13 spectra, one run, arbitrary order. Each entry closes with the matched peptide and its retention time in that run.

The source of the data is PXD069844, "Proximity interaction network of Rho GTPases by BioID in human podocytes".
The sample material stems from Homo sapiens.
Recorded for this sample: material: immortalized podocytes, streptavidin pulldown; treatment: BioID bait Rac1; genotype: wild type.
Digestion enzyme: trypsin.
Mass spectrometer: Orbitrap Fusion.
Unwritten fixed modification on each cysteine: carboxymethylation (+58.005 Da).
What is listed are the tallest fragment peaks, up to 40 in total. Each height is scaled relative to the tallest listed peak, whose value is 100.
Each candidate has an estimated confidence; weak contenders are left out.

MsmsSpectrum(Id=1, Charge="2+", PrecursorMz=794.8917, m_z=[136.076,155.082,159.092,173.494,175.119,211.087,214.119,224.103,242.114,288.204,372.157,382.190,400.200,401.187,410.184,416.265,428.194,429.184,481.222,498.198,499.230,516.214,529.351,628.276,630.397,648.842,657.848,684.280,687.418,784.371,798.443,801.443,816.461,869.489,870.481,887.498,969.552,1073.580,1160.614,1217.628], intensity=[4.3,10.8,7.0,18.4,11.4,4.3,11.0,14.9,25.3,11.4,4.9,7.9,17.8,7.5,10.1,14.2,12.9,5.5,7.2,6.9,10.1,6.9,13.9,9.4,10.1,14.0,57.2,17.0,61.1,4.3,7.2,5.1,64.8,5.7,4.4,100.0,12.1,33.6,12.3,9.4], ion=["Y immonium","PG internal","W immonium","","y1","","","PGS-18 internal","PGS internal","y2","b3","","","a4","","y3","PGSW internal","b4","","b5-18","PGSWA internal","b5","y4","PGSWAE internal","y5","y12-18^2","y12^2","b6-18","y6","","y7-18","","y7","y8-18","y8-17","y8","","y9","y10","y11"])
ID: [Gln->pyro-Glu]-QYPGSWAEGTLQLR - 0.99
tR = 139.3 min

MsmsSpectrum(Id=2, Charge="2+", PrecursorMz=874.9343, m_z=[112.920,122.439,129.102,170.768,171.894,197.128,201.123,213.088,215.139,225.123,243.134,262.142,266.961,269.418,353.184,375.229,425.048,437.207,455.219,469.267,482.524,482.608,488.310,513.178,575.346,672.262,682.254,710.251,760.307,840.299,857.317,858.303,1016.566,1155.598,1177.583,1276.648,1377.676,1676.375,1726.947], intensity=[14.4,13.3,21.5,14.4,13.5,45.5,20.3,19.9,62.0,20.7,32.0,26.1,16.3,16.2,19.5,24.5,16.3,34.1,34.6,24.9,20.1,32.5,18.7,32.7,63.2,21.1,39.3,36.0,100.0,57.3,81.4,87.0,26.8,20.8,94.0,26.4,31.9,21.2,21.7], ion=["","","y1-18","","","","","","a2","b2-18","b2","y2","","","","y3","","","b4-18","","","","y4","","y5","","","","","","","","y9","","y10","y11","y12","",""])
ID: ELETVCNDVLSLLDK - 0.99
tR = 156.4 min

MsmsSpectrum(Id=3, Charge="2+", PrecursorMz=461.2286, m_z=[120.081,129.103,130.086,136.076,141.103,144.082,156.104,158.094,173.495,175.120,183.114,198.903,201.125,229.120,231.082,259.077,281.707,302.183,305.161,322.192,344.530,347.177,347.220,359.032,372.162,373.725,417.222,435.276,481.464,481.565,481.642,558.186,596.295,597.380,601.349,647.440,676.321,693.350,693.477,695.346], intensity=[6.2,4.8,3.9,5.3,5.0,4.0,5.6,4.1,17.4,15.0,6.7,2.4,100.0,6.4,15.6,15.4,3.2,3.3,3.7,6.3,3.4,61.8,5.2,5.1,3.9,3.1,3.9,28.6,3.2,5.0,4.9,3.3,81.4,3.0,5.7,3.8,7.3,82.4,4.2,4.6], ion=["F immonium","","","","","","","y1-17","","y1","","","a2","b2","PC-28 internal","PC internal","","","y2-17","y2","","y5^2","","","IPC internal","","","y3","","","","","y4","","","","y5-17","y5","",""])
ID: DIPCIFR - 0.99
tR = 119.4 min

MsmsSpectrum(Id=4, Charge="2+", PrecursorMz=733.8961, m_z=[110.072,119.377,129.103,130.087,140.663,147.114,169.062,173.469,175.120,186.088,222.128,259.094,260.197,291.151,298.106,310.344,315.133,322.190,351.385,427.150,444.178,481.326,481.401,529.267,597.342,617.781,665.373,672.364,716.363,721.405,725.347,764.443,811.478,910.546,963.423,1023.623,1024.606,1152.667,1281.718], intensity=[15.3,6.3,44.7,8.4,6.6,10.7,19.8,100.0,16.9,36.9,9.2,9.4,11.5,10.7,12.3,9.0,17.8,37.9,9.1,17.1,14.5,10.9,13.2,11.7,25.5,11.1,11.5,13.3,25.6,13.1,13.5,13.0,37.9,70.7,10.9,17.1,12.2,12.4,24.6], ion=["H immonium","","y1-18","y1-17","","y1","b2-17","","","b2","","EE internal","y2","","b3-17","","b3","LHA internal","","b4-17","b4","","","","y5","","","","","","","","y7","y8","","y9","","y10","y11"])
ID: GQEEIVTLHAEIK - 0.99
tR = 79.9 min

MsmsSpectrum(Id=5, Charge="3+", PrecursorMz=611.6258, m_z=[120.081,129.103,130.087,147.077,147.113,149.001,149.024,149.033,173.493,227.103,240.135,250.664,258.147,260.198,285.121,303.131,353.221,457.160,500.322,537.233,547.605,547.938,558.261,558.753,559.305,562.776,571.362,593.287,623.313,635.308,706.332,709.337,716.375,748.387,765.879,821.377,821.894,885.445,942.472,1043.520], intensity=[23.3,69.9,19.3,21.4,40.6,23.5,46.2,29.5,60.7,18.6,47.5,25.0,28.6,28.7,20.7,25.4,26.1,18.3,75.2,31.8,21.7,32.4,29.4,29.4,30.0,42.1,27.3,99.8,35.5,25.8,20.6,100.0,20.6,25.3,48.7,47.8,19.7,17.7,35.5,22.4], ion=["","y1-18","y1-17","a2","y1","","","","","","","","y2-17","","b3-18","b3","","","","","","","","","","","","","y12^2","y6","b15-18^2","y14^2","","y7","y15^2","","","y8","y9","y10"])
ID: SSQLGDTTTGHLSSGEQK - 0.99
tR = 52.8 min

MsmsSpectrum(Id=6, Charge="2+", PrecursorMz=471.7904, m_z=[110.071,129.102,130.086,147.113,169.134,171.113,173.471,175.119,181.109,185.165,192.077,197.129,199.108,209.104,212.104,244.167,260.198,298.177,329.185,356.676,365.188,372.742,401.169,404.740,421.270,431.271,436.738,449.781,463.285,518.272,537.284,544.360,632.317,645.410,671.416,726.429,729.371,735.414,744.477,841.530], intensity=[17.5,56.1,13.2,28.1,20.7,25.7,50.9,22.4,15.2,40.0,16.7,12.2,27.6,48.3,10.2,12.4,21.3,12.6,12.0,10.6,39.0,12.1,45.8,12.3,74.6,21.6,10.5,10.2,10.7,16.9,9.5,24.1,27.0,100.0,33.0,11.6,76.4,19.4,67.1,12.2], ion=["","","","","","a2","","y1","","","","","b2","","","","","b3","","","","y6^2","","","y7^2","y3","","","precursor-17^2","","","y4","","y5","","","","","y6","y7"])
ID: TPVTLKQR - 0.99
tR = 36.7 min

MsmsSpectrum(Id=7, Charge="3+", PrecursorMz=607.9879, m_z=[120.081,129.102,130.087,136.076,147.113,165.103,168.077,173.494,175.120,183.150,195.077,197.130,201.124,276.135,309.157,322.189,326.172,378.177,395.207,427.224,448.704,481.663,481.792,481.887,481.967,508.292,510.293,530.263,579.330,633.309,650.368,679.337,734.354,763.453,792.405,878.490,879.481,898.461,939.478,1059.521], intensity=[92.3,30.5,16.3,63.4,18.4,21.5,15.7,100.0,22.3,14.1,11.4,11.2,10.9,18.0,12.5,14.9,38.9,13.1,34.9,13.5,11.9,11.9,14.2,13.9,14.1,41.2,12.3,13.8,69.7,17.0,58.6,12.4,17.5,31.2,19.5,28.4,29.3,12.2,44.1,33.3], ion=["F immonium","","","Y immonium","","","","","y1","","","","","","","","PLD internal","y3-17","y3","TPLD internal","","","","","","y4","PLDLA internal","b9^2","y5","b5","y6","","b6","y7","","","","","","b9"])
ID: NNKFETPLDLAALYGR - 0.99
tR = 121.9 min

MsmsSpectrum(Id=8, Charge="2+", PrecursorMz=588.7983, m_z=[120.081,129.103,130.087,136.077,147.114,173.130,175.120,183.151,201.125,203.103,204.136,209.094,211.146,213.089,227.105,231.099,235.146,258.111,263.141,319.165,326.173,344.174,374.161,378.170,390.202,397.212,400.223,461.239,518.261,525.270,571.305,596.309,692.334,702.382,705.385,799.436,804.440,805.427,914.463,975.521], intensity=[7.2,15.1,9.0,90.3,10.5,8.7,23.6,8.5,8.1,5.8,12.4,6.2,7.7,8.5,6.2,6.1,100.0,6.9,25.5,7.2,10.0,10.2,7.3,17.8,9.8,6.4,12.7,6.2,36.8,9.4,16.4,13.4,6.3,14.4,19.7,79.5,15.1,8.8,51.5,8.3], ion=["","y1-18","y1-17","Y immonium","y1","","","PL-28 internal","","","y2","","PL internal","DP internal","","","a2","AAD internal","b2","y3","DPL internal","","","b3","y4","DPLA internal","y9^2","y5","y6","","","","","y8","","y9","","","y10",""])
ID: YVDPLAGAADGK - 0.99
tR = 83.8 min

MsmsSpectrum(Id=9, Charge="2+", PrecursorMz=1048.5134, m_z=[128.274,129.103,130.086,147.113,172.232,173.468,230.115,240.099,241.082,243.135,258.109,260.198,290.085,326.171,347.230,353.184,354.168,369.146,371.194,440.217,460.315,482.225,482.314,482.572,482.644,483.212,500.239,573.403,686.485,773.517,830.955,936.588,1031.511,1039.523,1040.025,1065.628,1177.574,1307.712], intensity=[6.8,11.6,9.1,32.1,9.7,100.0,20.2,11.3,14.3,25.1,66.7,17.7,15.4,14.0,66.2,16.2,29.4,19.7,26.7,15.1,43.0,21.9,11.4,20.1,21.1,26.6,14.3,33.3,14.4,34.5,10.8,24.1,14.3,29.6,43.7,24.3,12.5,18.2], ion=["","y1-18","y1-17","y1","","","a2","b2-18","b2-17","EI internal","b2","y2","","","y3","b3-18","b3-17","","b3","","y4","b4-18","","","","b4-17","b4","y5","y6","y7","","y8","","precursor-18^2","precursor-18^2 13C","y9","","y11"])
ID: QEIECQNQEYSLLLSIK - 0.99
tR = 130.8 min

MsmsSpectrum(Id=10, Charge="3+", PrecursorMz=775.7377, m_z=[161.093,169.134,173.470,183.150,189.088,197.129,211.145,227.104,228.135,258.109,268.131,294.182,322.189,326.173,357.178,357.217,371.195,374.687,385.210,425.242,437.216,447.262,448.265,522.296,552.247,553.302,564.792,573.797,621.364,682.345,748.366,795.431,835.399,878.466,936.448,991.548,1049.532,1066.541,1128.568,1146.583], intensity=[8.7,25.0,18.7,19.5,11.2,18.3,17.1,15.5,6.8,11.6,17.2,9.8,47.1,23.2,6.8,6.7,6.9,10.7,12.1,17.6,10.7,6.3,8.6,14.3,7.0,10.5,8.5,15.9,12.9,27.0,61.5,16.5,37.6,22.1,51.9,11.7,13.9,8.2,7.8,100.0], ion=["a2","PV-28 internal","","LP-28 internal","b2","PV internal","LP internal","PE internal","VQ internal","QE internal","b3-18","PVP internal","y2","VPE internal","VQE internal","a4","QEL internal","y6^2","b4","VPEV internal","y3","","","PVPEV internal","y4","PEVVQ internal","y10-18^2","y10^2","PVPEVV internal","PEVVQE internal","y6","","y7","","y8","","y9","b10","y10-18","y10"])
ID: STPVPEVVQELPLTSPVDDFR - 0.99
tR = 140.9 min

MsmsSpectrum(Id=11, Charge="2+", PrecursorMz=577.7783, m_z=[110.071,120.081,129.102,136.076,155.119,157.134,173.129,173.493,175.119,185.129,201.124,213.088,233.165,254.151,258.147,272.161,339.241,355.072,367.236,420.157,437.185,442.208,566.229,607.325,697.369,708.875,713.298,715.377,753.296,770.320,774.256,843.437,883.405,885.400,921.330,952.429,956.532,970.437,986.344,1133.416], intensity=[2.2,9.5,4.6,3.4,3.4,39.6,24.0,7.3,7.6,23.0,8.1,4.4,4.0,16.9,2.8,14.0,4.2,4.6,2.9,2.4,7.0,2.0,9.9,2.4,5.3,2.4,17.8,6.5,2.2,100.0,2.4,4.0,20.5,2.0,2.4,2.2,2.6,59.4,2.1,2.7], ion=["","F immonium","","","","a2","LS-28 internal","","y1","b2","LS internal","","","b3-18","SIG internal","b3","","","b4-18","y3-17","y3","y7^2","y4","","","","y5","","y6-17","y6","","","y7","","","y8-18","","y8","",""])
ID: ALSIGFETCR - 0.99
tR = 99.0 min

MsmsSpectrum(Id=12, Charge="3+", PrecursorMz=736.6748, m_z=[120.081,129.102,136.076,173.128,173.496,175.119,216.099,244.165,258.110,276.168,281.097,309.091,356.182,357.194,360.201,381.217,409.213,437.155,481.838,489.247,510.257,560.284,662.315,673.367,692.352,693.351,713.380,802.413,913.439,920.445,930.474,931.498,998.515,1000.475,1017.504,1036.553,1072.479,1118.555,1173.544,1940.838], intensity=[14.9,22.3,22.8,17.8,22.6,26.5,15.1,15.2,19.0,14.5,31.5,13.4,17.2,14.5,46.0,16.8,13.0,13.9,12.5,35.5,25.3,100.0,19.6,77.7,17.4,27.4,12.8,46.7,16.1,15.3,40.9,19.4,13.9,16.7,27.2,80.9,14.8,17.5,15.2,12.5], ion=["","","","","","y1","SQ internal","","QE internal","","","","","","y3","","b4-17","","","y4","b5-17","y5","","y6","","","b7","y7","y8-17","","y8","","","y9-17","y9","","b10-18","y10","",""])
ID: QPTVTSVCSETSQELAEGQR - 0.99
tR = 96.0 min

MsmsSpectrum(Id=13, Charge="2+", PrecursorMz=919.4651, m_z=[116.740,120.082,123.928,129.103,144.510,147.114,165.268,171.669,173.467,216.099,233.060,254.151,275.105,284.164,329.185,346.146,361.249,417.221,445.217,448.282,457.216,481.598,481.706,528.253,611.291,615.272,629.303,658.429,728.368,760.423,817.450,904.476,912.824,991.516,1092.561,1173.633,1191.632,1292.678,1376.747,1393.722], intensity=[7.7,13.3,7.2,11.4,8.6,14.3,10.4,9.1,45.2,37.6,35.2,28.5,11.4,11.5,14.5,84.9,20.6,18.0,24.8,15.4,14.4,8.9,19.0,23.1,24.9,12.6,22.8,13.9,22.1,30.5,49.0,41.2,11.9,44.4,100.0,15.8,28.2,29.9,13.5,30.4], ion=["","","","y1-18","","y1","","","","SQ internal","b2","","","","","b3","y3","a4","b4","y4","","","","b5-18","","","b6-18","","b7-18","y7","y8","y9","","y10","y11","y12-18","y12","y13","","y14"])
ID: ACLVTTVTSSGPSQSTIK - 0.99
tR = 93.5 min